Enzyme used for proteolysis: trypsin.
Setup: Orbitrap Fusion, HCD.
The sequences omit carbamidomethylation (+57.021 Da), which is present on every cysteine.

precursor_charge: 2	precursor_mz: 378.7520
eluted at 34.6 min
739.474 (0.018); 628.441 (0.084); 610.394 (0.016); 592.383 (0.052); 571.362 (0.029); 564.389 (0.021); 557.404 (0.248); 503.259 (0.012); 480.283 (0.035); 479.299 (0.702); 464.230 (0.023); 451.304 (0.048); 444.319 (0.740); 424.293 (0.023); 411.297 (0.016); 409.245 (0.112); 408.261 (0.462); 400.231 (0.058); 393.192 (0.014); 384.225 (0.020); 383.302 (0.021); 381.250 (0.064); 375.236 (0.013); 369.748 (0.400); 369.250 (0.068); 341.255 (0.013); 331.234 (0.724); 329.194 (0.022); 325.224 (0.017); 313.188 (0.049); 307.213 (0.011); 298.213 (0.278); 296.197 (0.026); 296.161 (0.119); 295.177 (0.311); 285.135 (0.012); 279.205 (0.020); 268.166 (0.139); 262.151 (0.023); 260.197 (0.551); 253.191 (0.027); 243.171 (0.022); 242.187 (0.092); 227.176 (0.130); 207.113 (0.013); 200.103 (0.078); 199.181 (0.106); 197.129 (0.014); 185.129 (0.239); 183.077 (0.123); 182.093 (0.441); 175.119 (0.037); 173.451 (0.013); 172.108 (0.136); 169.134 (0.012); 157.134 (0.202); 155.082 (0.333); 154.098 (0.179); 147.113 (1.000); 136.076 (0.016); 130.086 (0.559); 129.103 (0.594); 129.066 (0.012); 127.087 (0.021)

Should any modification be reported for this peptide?
No, nothing to report.

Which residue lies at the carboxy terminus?
That is lysine (K).

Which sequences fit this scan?
QAILALK
Reliability: almost certain, 99%

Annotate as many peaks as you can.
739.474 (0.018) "unassigned"; 628.441 (0.084) "y6"; 610.394 (0.016) "b6"; 592.383 (0.052) "b6-H2O"; 571.362 (0.029) "unassigned"; 564.389 (0.021) "unassigned"; 557.404 (0.248) "y5"; 503.259 (0.012) "unassigned"; 480.283 (0.035) "b5-NH3"; 479.299 (0.702) "b5-H2O"; 464.230 (0.023) "unassigned"; 451.304 (0.048) "unassigned"; 444.319 (0.740) "y4"; 424.293 (0.023) "unassigned"; 411.297 (0.016) "ILAL internal"; 409.245 (0.112) "b4-NH3"; 408.261 (0.462) "b4-H2O"; 400.231 (0.058) "unassigned"; 393.192 (0.014) "unassigned"; 384.225 (0.020) "unassigned"; 383.302 (0.021) "unassigned"; 381.250 (0.064) "unassigned"; 375.236 (0.013) "unassigned"; 369.748 (0.400) "prec-H2O(2+)"; 369.250 (0.068) "AILA internal"; 341.255 (0.013) "unassigned"; 331.234 (0.724) "y3"; 329.194 (0.022) "unassigned"; 325.224 (0.017) "unassigned"; 313.188 (0.049) "b3"; 307.213 (0.011) "unassigned"; 298.213 (0.278) "AIL internal"; 296.197 (0.026) "unassigned"; 296.161 (0.119) "b3-NH3"; 295.177 (0.311) "b3-H2O"; 285.135 (0.012) "unassigned"; 279.205 (0.020) "y5(2+)"; 268.166 (0.139) "unassigned"; 262.151 (0.023) "unassigned"; 260.197 (0.551) "y2"; 253.191 (0.027) "unassigned"; 243.171 (0.022) "y2-NH3"; 242.187 (0.092) "y2-H2O"; 227.176 (0.130) "IL internal"; 207.113 (0.013) "unassigned"; 200.103 (0.078) "b2"; 199.181 (0.106) "IL-CO internal"; 197.129 (0.014) "unassigned"; 185.129 (0.239) "AI internal"; 183.077 (0.123) "b2-NH3"; 182.093 (0.441) "b2-H2O"; 175.119 (0.037) "unassigned"; 173.451 (0.013) "unassigned"; 172.108 (0.136) "a2"; 169.134 (0.012) "unassigned"; 157.134 (0.202) "AI-CO internal"; 155.082 (0.333) "unassigned"; 154.098 (0.179) "unassigned"; 147.113 (1.000) "y1"; 136.076 (0.016) "unassigned"; 130.086 (0.559) "y1-NH3"; 129.103 (0.594) "y1-H2O"; 129.066 (0.012) "unassigned"; 127.087 (0.021) "unassigned"